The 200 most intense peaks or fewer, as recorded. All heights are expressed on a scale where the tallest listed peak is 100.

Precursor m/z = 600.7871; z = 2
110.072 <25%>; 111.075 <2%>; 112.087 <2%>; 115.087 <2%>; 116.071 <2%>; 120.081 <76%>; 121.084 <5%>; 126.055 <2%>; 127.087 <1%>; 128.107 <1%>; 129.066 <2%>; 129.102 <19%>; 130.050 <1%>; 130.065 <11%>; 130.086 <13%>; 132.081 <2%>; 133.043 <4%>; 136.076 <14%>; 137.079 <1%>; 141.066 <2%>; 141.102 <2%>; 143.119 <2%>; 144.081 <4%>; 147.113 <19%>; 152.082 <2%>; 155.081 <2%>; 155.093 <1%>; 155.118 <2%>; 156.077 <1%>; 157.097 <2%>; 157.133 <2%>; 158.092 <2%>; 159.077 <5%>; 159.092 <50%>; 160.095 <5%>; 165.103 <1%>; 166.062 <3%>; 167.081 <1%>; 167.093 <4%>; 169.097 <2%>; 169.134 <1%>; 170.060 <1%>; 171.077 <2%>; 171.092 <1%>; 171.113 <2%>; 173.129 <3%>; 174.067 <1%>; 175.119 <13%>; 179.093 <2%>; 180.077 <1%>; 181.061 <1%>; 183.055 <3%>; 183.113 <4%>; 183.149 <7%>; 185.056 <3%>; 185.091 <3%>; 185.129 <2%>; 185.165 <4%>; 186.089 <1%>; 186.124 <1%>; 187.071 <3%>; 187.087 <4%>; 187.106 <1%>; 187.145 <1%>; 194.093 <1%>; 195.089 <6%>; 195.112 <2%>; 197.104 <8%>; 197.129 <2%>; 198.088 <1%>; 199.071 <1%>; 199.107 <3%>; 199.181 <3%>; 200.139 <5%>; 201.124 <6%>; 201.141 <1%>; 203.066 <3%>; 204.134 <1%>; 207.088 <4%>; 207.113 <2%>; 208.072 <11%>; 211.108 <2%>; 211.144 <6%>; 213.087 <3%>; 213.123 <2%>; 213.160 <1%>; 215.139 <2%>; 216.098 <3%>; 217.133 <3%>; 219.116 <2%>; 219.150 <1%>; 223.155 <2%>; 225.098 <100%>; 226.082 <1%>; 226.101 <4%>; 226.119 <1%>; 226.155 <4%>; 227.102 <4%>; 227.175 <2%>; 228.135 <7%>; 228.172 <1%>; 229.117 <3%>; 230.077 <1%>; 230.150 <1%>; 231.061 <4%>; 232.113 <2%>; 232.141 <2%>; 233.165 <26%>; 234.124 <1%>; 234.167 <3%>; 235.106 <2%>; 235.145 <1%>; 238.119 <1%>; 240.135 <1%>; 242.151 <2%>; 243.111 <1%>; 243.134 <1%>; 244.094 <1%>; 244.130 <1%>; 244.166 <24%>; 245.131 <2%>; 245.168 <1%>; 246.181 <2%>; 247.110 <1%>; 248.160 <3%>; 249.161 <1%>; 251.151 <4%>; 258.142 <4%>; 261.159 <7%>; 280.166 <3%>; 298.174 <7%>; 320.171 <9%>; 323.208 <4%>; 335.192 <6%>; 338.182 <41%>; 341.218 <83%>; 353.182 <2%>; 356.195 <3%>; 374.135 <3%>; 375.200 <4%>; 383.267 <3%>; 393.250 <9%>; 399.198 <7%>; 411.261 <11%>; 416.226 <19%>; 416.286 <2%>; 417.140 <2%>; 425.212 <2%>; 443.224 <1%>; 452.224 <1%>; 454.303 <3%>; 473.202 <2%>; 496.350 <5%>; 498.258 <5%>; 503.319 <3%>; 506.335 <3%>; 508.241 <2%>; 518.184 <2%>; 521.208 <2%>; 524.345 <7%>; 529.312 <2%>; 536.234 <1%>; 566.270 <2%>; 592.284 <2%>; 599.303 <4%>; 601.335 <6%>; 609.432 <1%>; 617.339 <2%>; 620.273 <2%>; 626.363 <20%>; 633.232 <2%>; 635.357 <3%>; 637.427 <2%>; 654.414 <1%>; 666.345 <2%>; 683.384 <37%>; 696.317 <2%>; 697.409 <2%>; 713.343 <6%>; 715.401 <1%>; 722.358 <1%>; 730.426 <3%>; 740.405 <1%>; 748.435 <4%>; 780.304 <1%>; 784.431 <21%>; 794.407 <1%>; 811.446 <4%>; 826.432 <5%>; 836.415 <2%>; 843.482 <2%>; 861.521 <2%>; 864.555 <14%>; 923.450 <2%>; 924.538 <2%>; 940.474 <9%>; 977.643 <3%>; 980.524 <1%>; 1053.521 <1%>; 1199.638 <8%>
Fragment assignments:
mz,ion
175.12,y1 +R
232.14,y2 +G
416.23,y4 +PS
529.31,y5 +L
626.36,y6 +P
683.38,y7 +G
784.43,y8 +T
231.06,b2 +DD
417.14,b3 +W
518.18,b4 +T
158.09,y1-NH3
399.20,y4-NH3
203.07,a2
112.09,R-NH3 immonium
159.09,W immonium
160.10,W immonium M+1
Sequence: DDWTGPLPSGR [confident]
Chemical formula: C52H77N15O18; Theoretical neutral mass: 1199.5571 Da; Matched intensity: 17%; Bond coverage: 8 of 10; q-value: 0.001; Measured neutral mass: 1199.560 Da

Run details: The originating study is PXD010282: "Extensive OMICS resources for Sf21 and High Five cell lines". Organisms in this study: Spodoptera frugiperda and Trichoplusia ni. enzyme=trypsin. Fragment peaks have been charge-reduced to 1+ wherever their charge could be determined.